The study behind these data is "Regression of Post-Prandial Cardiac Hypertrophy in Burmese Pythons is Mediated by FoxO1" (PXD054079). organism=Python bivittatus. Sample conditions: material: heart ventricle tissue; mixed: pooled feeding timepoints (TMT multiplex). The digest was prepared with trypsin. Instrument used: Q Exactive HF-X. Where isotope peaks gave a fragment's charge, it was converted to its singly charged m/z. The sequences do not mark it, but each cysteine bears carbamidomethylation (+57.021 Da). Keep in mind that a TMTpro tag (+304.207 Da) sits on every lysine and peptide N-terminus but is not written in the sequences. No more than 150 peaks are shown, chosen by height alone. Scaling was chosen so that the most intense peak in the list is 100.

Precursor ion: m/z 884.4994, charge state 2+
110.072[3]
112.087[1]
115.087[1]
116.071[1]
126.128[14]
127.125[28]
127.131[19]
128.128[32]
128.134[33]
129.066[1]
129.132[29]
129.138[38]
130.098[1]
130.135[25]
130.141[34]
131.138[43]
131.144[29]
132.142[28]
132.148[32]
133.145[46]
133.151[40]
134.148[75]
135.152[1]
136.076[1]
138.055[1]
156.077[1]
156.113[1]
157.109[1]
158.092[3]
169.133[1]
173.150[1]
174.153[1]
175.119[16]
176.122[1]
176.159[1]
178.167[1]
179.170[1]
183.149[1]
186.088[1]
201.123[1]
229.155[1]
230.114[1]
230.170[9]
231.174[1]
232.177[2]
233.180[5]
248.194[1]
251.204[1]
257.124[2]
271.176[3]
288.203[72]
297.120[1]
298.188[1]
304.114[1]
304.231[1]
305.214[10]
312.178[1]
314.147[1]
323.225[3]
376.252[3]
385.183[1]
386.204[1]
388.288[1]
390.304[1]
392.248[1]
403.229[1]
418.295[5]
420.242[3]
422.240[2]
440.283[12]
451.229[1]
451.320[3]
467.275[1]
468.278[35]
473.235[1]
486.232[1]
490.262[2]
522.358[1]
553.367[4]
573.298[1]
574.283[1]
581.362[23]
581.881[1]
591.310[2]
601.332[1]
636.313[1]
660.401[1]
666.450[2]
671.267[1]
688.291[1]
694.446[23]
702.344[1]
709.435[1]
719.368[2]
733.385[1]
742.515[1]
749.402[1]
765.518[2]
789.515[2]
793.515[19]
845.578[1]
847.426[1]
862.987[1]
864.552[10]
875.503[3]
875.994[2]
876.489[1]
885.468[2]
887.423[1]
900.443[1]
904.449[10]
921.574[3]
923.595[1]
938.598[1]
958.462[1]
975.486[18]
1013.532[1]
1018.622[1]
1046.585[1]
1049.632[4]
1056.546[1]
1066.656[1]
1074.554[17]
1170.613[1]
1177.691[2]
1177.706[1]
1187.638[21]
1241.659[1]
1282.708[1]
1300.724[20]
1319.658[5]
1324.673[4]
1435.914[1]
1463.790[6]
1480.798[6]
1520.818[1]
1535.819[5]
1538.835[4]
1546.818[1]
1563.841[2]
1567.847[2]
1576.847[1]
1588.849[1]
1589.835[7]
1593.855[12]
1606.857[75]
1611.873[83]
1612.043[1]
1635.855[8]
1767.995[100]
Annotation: y1 +R (175.119), y2 +L (288.203), y3 +D (403.229), y4 +S (490.262), y5 +T (591.310), y6 +Q (719.368), y7 +Q (847.426), y8 +G (904.449), y9 +A (975.486), y10 +V (1074.554), y11 +L (1187.638), y12 +I (1300.724), b1 +Y (468.278), b2 +I (581.362), b3 +L (694.446), b4 +V (793.515), b5 +A (864.552), b6 +G (921.574), b7 +Q (1049.632), b8 +Q (1177.691), b11 +TSD (1480.798), y1-H2O (157.109), y1-NH3 (158.092), y2-NH3 (271.176), y3-NH3 (386.204), y4-NH3 (473.235), y5-H2O (573.298), y5-NH3 (574.283), y6-NH3 (702.344), y8-NH3 (887.423), y9-NH3 (958.462), y10-H2O (1056.546), y11-NH3 (1170.613), y12-H2O (1282.708), b12-NH3 (1576.847), a1 (440.283), a2 (553.367), a3 (666.450), a4 (765.518), parent-H2O(2+) (875.503), parent-NH3(2+) (875.994), parent (1767.995), AG internal (129.066), GQ internal (186.088), QT internal (230.114), QQ internal (257.124), TSD internal (304.114), GQQ internal (314.147), AGQQ internal (385.183), imm R-NH3 (112.087), imm Y (136.076), intact tag (305.214), reporter (126.128), reporter (127.125), reporter (127.131), reporter (128.128), reporter (128.134), reporter (129.132), reporter (129.138), reporter (130.135), reporter (130.141), reporter (131.138), reporter (131.144), reporter (132.142), reporter (132.148), reporter (133.145), reporter (133.151), reporter (134.148), reporter (135.152), y1 13C (176.122), parent-NH3(2+) 13C (876.489)
Plausible peptides:
- YILVAGQQTSDLR | near certain, 99%
PTMs: only the fixed ones
Matched intensity: 77%
Species: Python bivittatus
Order taken from the database: none